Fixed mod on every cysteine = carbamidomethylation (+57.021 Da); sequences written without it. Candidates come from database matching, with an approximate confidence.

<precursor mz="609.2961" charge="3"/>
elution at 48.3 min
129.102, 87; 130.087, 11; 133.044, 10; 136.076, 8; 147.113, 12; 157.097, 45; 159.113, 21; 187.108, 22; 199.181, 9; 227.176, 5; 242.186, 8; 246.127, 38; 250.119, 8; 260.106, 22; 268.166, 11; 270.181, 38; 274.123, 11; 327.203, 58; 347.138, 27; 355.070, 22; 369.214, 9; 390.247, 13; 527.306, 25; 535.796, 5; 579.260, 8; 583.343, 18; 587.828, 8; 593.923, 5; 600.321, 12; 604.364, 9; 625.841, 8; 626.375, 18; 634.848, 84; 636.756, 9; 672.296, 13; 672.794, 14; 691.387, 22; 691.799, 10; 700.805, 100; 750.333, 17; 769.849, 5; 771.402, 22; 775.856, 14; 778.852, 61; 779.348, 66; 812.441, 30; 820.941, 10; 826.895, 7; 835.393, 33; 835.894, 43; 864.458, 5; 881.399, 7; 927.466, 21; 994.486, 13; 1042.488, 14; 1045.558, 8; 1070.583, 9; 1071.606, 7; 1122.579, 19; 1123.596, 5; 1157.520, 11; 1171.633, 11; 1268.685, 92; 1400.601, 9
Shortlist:
1) (carb)-ILGVGGEDDDGEVHRSK (prob. 99%)
Error: +3.4 ppm | Intensity explained: 55% | Protein: Tumor protein p53-inducible protein 11 (TP53I11, O14683) | Protein positions: 27-43 | Organism: Homo sapiens
Peak annotations:
129.102, 87 a1; 130.087, 11 y1-NH3; 133.044, 10 ?; 136.076, 8 ?; 147.113, 12 y1; 157.097, 45 b1; 159.113, 21 ?; 187.108, 22 ?; 199.181, 9 ?; 227.176, 5 ?; 242.186, 8 a2; 246.127, 38 ?; 250.119, 8 ?; 260.106, 22 ?; 268.166, 11 ?; 270.181, 38 b2; 274.123, 11 ?; 327.203, 58 b3; 347.138, 27 ?; 355.070, 22 ?; 369.214, 9 ?; 390.247, 13 y3; 527.306, 25 y4; 535.796, 5 ?; 579.260, 8 y10 2+; 583.343, 18 ?; 587.828, 8 ?; 593.923, 5 ?; 600.321, 12 ?; 604.364, 9 ?; 625.841, 8 ?; 626.375, 18 y5; 634.848, 84 ?; 636.756, 9 ?; 672.296, 13 y12 2+; 672.794, 14 y12 2+ 13C; 691.387, 22 ?; 691.799, 10 y13-H2O 2+; 700.805, 100 y13 2+; 750.333, 17 y14 2+; 769.849, 5 y15-H2O 2+; 771.402, 22 ?; 775.856, 14 ?; 778.852, 61 y15 2+; 779.348, 66 y15 2+ 13C; 812.441, 30 y7; 820.941, 10 ?; 826.895, 7 ?; 835.393, 33 y16 2+; 835.894, 43 y16 2+ 13C; 864.458, 5 ?; 881.399, 7 b9-H2O; 927.466, 21 y8; 994.486, 13 ?; 1042.488, 14 y9; 1045.558, 8 ?; 1070.583, 9 ?; 1071.606, 7 ?; 1122.579, 19 ?; 1123.596, 5 ?; 1157.520, 11 y10; 1171.633, 11 ?; 1268.685, 92 ?; 1400.601, 9 y13
Probable second peptide in the scan: VSVCIPTSEHLSELKK, 3+, precursor 609.66. Ions: b2 187.108, y5 604.364, y9 1070.583, y10 1171.633, y11 1268.685

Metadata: Taxon: Homo sapiens. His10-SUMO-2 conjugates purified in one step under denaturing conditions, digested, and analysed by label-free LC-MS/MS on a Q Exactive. Sample details: strain: U2OS; treatment: hydroxyurea; time: 2 h; extract: His10-SUMO-2 conjugate purification (denaturing). Digestion of the proteins employed trypsin. Ions fragmented via HCD.